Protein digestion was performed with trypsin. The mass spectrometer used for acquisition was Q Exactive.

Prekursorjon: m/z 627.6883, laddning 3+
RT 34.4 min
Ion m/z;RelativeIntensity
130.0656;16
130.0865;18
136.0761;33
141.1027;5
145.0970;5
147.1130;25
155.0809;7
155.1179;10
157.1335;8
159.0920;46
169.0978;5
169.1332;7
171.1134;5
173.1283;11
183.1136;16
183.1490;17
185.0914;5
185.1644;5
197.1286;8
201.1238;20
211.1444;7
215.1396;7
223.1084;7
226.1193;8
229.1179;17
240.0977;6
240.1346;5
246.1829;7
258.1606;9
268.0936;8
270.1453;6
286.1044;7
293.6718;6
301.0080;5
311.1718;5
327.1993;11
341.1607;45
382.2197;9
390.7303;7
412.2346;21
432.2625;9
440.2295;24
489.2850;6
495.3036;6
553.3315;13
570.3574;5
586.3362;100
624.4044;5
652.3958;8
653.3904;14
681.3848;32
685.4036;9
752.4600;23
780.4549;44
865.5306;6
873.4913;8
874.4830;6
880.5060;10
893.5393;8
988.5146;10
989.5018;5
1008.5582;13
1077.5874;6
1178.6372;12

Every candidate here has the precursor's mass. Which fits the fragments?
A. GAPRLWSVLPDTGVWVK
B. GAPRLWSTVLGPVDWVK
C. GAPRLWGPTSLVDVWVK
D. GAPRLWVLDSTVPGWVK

D, that is, GAPRLWVLDSTVPGWVK. Matched b and y ions stand at 7 for A, 7 for B, 7 for C and 17 for D.

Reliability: confident, 99%
Assignments:
- y1 +K, 147.11
- y2 +V, 246.18
- y3 +W, 432.26
- y4 +G, 489.29
- y5 +P, 586.34
- y5²⁺, 293.67
- y6 +V, 685.40
- y8 +ST, 873.49
- y9 +D, 988.51
- b3 +GAP, 226.12
- b4 +R, 382.22
- b5 +L, 495.30
- b6 +W, 681.38
- b7 +V, 780.45
- b7²⁺, 390.73
- b8 +L, 893.54
- b9 +D, 1008.56
- y1-NH3, 130.09
- b10-H2O, 1077.59
- b11-H2O, 1178.64
- a6, 653.39
- a7, 752.46
- AP-CO internal, 141.10
- PG internal, 155.08
- AP internal, 169.10
- VP-CO internal, 169.13
- TV-CO internal, 173.13
- TV-H2O internal, 183.11
- VP internal, 197.13
- TV internal, 201.12
- LD internal, 229.12
- PGW internal, 341.16
- VPGW internal, 440.23
- PRLWV internal, 652.40
- W immonium, 159.09